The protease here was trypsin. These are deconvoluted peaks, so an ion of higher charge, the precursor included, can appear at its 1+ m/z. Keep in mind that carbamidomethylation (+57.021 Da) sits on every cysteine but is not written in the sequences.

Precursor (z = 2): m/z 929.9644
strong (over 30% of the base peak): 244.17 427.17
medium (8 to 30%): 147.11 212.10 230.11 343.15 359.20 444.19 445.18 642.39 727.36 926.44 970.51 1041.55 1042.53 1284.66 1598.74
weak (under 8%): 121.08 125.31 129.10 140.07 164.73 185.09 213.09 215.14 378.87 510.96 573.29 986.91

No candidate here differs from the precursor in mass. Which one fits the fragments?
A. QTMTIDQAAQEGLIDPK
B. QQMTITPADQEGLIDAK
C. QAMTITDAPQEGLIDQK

Best fit: A
Matches (b and y ions) = 8 for A, 1 for B and 1 for C.

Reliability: 0.99
Assigned peaks:
- 147.11: y1
- 244.17: y2
- 359.20: y3
- 642.39: y6
- 970.51: y9
- 1041.55: y10
- 1284.66: y12
- 230.11: b2
- 129.10: y1-H2O
- 212.10: b2-H2O
- 213.09: b2-NH3
- 343.15: b3-H2O
- 444.19: b4-H2O
- 445.18: b4-NH3
- 1598.74: b15-NH3
- 215.14: int TI